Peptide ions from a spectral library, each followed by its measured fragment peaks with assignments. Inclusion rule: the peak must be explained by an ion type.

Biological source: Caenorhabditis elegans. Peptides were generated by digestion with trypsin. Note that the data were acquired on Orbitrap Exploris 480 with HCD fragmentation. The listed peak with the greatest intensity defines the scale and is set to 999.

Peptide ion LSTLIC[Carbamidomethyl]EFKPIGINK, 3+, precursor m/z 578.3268
120.080 580 imm F
129.101 744 y1-H2O+
147.112 340 y1+
173.128 999 a2+
187.143 576 TL-CO internal
201.123 593 b2+
215.139 268 TL internal
261.154 378 y2+
284.161 497 b3-H2O+
290.078 230 C[Carbamidomethyl]E internal
431.257 277 y4+
603.321 432 y10++
641.392 574 y6+
659.859 444 y11++
716.398 310 y12++
766.916 599 y13++
810.446 436 y14++
916.557 335 y8+
1205.628 614 y10+
Confidence in the match: firm

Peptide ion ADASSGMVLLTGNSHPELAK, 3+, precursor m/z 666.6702
129.101 404 y1-H2O+
147.113 143 y1+
159.076 599 a2+
187.071 999 b2+
258.107 406 b3+
288.138 165 GMV internal
527.273 268 y10++
557.325 649 y5+
640.358 332 y12++
689.876 264 y13++
783.925 179 y15++
952.480 569 y9+
1053.528 875 y10+
1166.608 581 y11+
1279.692 398 y12+
Confidence in the match: firm